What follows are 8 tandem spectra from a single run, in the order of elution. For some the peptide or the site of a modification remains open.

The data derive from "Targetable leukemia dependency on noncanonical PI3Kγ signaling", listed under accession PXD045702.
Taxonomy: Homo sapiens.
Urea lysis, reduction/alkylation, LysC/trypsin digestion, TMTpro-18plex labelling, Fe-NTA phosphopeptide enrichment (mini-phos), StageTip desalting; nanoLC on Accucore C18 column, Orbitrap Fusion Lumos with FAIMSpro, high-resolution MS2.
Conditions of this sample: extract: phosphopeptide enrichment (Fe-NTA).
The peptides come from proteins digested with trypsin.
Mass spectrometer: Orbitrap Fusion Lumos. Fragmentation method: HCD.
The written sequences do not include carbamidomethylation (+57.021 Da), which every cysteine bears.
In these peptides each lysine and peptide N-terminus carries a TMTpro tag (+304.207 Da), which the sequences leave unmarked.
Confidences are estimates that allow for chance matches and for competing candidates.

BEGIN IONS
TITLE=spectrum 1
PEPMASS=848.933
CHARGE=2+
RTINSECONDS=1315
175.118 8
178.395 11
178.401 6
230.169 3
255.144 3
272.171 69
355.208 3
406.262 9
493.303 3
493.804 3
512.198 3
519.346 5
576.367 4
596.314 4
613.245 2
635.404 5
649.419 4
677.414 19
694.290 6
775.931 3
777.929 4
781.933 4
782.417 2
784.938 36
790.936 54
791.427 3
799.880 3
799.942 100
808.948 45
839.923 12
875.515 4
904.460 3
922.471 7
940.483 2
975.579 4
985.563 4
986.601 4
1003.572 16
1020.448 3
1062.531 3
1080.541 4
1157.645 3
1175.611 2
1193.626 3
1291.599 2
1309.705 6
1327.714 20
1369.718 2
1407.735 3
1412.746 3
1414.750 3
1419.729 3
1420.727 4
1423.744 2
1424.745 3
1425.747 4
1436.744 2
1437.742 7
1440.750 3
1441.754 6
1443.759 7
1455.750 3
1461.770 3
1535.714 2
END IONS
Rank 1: TLGTPTQPGST[+79.9663]PR
Confidence in the match: fairly confident, 95%
Other possibilities: none close
Mods: phosphorylation on T11; Explained intensity: 54%; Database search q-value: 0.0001; Species: Homo sapiens; Precursor neutral mass: 1695.851 Da
Interpreted peaks: 175.118 = y1; 272.171 = y2; 694.290 = y6; 1020.448 = y9; 1291.599 = y12; 406.262 = b1; 519.346 = b2; 576.367 = b3; 677.414 = b4; 875.515 = b6; 1003.572 = b7; 1157.645 = b9; 255.144 = y2-17; 355.208 = y3-98; 596.314 = y6-98; 922.471 = y9-98; 1080.541 = y11-98; 1193.626 = y12-98; 985.563 = b7-18; 1327.714 = b11-98; 649.419 = a4; 975.579 = a7; 799.942 = p-98(2+); 839.923 = p-18(2+)

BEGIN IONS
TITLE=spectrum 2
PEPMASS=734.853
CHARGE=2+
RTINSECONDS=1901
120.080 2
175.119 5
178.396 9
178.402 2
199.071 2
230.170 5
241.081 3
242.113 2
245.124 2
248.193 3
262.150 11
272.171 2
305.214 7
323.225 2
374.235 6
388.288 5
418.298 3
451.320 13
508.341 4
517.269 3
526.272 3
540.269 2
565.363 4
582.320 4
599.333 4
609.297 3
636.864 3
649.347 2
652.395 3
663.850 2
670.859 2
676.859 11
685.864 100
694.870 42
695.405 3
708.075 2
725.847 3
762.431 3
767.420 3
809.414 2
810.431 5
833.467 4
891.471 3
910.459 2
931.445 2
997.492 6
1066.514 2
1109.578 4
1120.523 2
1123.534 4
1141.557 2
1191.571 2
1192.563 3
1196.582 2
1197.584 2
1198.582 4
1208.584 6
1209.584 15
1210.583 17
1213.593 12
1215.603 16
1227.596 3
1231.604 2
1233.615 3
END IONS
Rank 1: S[+79.9663]STSLAFESR
Confidence in the match: confident, 99%
Other possibilities: none close
Mods: phosphorylation on S1; Explained intensity: 38%; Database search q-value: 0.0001; Species: Homo sapiens; Precursor neutral mass: 1467.691 Da
Interpreted peaks: 175.119 = y1; 262.150 = y2; 609.297 = y5; 809.414 = y7; 910.459 = y8; 997.492 = y9; 931.445 = b6; 245.124 = y2-17; 649.347 = b4-98; 762.431 = b5-98; 833.467 = b6-98; 1109.578 = b8-98; 685.864 = p-98(2+); 725.847 = p-18(2+); 120.080 = immonium F; 305.214 = tag ion

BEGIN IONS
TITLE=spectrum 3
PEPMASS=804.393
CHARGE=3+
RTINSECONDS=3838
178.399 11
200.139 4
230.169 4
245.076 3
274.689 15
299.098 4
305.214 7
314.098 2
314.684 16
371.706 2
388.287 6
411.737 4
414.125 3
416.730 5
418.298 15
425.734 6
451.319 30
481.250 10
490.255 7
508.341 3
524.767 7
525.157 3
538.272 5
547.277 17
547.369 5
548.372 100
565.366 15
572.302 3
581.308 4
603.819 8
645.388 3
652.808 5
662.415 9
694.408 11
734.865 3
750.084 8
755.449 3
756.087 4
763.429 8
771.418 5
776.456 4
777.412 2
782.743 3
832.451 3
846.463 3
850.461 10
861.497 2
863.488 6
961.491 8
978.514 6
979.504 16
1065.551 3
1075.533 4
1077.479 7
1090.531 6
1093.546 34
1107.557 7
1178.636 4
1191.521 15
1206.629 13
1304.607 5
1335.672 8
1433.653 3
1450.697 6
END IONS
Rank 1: LFES[+79.9663]SENIEDSNNPK
Confidence in the match: leaning, 75%
Other possibilities: LFESS[+79.9663]ENIEDSNNPK - doubtful, 25%
Species: Homo sapiens; Precursor neutral mass: 2410.157 Da
Interpreted peaks (best match): 451.319 = y1; 548.372 = y2; 274.689 = y2(2+); 662.415 = y3; 776.456 = y4; 863.488 = y5; 978.514 = y6; 1107.557 = y7; 418.298 = b1; 565.366 = b2; 694.408 = b3; 1077.479 = b6; 1191.521 = b7; 1304.607 = b8; 1433.653 = b9; 645.388 = y3-17; 846.463 = y5-17; 961.491 = y6-17; 481.250 = y6-17(2+); 1090.531 = y7-17; 763.429 = b4-98; 850.461 = b5-98; 979.504 = b6-98; 1093.546 = b7-98; 1206.629 = b8-98; 1335.672 = b9-98; 1450.697 = b10-98; 245.076 = internal-ED; 305.214 = tag ion

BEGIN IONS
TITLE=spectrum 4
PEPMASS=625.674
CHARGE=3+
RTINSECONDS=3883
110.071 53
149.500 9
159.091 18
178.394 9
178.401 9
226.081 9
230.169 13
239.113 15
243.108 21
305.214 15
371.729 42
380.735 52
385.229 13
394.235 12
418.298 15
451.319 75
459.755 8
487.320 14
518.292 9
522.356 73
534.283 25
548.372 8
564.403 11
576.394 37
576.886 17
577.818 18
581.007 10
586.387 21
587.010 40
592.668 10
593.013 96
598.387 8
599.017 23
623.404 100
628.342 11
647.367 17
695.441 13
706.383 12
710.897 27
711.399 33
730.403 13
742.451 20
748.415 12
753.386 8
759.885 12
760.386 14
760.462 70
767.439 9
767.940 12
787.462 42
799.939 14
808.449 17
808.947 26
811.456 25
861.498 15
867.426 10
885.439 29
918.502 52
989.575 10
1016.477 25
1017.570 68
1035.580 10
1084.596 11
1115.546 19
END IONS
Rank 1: LS[+79.9663]VSNMVHTAK
Confidence in the match: confident, 99%
Other possibilities: none close
Mods: phosphorylation on S2; Explained intensity: 60%; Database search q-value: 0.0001; Species: Homo sapiens; Precursor neutral mass: 1874.000 Da
Interpreted peaks: 451.319 = y1; 522.356 = y2; 623.404 = y3; 760.462 = y4; 380.735 = y4(2+); 418.298 = b1; 885.439 = b5; 1016.477 = b6; 1115.546 = b7; 742.451 = y4-18; 371.729 = y4-18(2+); 487.320 = b2-98; 586.387 = b3-98; 753.386 = b4-18; 787.462 = b5-98; 867.426 = b5-18; 918.502 = b6-98; 1017.570 = b7-98; 577.818 = b8-98(2+); 628.342 = b9-98(2+); 593.013 = p-98(3+); 239.113 = internal-HT; 110.071 = immonium H; 305.214 = tag ion

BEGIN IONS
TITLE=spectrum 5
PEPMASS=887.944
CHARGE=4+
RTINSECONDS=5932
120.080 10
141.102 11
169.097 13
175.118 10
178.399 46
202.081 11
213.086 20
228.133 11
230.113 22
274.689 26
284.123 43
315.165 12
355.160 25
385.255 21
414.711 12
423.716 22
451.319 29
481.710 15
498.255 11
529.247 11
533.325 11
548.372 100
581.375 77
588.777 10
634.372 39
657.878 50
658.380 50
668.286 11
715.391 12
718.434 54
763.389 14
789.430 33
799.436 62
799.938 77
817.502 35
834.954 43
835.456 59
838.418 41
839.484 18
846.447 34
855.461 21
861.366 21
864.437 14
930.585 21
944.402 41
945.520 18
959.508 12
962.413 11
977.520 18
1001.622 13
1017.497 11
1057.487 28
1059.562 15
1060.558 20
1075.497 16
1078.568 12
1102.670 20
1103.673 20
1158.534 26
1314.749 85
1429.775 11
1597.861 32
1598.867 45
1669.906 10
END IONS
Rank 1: SS[+79.9663]SSQTLTQFDSNIAPADPDTAIVHPVPIR
Confidence in the match: tentative, 40%
Other possibilities: SSS[+79.9663]SQTLTQFDSNIAPADPDTAIVHPVPIR - doubtful, 30%; S[+79.9663]SSSQTLTQFDSNIAPADPDTAIVHPVPIR - doubtful, 25%; SSSS[+79.9663]QTLTQFDSNIAPADPDTAIVHPVPIR - doubtful, 5%
Species: Homo sapiens; Precursor neutral mass: 3547.747 Da
Interpreted peaks (best match): 175.118 = y1; 385.255 = y3; 581.375 = y5; 718.434 = y6; 817.502 = y7; 930.585 = y8; 1001.622 = y9; 1102.670 = y10; 1314.749 = y12; 657.878 = y12(2+); 1429.775 = y13; 715.391 = y13(2+); 1597.861 = y15; 799.436 = y15(2+); 834.954 = y16(2+); 861.366 = b5; 962.413 = b6; 1075.497 = b7; 763.389 = b5-98; 864.437 = b6-98; 944.402 = b6-18; 977.520 = b7-98; 1057.487 = b7-18; 1078.568 = b8-98; 1158.534 = b8-18; 141.102 = internal-AP-28; 169.097 = internal-AP; 202.081 = internal-SN; 213.086 = internal-DP; 228.133 = internal-NI; 230.113 = internal-QT; 284.123 = internal-PAD; 315.165 = internal-SNI; 355.160 = internal-APAD; 498.255 = internal-PDTAI; 120.080 = immonium F; 658.380 = y12(2+) isotope; 799.938 = y15(2+) isotope; 835.456 = y16(2+) isotope; 1103.673 = y10 isotope; 1598.867 = y15 isotope

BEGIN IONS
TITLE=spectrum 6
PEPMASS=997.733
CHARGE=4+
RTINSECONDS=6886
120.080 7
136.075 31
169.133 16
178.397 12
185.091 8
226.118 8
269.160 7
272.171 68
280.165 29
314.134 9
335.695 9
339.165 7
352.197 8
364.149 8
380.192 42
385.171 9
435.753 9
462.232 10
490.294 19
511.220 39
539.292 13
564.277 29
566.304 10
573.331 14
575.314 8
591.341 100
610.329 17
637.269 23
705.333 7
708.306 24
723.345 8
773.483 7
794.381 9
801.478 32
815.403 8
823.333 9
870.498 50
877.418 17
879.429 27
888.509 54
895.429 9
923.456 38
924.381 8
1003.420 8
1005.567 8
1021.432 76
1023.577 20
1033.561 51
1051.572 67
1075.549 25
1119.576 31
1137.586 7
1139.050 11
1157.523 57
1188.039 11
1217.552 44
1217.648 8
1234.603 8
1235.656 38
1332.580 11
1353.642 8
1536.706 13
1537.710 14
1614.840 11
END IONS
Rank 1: GGATPLSYPSPGPQPPGPSWTATFDPVPTDAPTS[+79.9663]PR
Confidence in the match: fairly confident, 85%
Other possibilities: none close
Mods: phosphorylation on S34; Explained intensity: 75%; Species: Homo sapiens; Precursor neutral mass: 3986.903 Da
Interpreted peaks: 272.171 = y2; 637.269 = y5; 708.306 = y6; 823.333 = y7; 924.381 = y8; 1021.432 = y9; 511.220 = y9(2+); 1217.552 = y11; 1332.580 = y12; 490.294 = b3; 591.341 = b4; 801.478 = b6; 888.509 = b7; 1051.572 = b8; 1235.656 = b10; 1614.840 = b14; 539.292 = y5-98; 610.329 = y6-98; 923.456 = y9-98; 1003.420 = y9-18; 462.232 = y9-98(2+); 1119.576 = y11-98; 1234.603 = y12-98; 573.331 = b4-18; 870.498 = b7-18; 1033.561 = b8-18; 1217.648 = b10-18; 773.483 = a6; 1023.577 = a8; 185.091 = internal-PS; 226.118 = internal-PQ; 314.134 = internal-PTD; 339.165 = internal-PSPG; 364.149 = internal-TFD; 380.192 = internal-PGPQ; 385.171 = internal-PTDA; 564.277 = internal-PSPGPQ; 120.080 = immonium F; 136.075 = immonium Y

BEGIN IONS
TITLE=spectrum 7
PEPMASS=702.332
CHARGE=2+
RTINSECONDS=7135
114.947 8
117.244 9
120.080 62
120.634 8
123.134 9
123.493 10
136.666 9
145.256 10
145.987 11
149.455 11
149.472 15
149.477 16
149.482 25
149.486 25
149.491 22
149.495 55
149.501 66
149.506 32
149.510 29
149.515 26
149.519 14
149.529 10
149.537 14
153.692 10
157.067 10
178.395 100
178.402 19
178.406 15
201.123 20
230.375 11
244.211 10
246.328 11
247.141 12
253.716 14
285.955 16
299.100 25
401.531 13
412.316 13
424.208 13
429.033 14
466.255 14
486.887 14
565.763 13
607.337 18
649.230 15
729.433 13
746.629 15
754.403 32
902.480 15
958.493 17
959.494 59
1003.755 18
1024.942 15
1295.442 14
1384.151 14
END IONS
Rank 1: STNFFGFLS[+79.9663]
Confidence in the match: confident, 98%
Other possibilities: none close
Mods: phosphorylation on S9; Explained intensity: 16%; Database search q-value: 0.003; Species: Homo sapiens; Precursor neutral mass: 1402.649 Da
Interpreted peaks: 299.100 = y2; 607.337 = b3; 754.403 = b4; 958.493 = b6; 201.123 = y2-98; 120.080 = immonium F

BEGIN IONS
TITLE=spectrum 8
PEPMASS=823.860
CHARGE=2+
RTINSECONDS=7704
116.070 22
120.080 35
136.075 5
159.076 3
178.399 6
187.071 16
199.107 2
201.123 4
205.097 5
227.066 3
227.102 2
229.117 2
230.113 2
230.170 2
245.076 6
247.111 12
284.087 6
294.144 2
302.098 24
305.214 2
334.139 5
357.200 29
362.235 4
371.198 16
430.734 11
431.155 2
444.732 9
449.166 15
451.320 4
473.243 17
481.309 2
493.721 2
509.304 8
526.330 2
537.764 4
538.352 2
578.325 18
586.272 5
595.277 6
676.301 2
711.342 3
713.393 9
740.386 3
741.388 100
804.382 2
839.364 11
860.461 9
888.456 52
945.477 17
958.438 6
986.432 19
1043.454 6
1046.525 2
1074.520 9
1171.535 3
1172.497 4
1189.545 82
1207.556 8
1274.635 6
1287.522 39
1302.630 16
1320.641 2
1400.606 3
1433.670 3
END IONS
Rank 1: GFS[+79.9663]YFGEDLMP
Confidence in the match: confident, 99%
Other possibilities: none close
Mods: phosphorylation on S3; Explained intensity: 77%; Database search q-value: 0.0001; Species: Homo sapiens; Precursor neutral mass: 1645.705 Da
Interpreted peaks: 116.070 = y1; 247.111 = y2; 362.235 = b1; 509.304 = b2; 676.301 = b3; 839.364 = b4; 986.432 = b5; 1043.454 = b6; 1172.497 = b7; 1287.522 = b8; 1400.606 = b9; 578.325 = b3-98; 741.388 = b4-98; 888.456 = b5-98; 945.477 = b6-98; 1074.520 = b7-98; 1189.545 = b8-98; 1302.630 = b9-98; 1433.670 = b10-98; 481.309 = a2; 958.438 = a5; 159.076 = internal-GE-28; 187.071 = internal-GE; 201.123 = internal-DL-28; 205.097 = internal-FG; 227.066 = internal-ED-18; 229.117 = internal-DL; 245.076 = internal-ED; 284.087 = internal-GED-18; 302.098 = internal-GED; 334.139 = internal-FGE; 449.166 = internal-FGED; 120.080 = immonium F; 136.075 = immonium Y; 305.214 = tag ion